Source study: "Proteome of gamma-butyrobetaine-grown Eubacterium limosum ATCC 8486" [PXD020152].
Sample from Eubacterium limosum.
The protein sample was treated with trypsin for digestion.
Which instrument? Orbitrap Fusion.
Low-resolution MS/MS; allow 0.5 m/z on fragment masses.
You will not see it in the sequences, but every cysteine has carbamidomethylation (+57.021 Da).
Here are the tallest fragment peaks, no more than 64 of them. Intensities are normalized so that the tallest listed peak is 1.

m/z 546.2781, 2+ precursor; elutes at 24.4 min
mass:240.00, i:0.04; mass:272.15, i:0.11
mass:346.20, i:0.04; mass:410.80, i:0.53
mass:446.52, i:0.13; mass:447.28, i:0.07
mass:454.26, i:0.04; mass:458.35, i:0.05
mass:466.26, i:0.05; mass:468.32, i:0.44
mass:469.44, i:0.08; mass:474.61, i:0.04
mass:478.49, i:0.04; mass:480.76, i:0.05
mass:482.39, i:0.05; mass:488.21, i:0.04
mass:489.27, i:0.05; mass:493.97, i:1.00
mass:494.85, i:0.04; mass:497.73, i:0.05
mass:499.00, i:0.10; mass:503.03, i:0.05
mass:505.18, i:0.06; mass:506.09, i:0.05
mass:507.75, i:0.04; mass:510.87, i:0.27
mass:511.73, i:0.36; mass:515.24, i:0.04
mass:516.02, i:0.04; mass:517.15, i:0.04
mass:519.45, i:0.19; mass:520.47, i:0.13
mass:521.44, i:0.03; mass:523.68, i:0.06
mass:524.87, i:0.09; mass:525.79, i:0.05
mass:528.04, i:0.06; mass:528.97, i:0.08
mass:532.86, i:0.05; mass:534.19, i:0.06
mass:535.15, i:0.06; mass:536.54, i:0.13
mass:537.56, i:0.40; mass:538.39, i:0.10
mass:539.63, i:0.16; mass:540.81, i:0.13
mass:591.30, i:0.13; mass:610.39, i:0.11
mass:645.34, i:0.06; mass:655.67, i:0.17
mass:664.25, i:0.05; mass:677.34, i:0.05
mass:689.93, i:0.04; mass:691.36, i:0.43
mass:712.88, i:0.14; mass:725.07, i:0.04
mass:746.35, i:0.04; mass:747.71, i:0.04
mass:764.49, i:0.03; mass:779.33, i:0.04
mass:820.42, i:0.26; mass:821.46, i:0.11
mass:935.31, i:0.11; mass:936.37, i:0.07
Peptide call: GVDPIYTGNR
Estimated probability: 99%
Mods: none
Molecular formula: C47H74N14O16
Order taken from the database: G1-V2, P4-I5, G8-R10
Marked peaks: 272.15: b3; 346.20: y3; 410.80: y7^2; 468.32: y8^2; 482.39: b5; 537.56: prec-H2O^2; 610.39: y5; 645.34: b6; 746.35: b7; 820.42: y7; 821.46: y7 13C; 935.31: y8; 936.37: y8 13C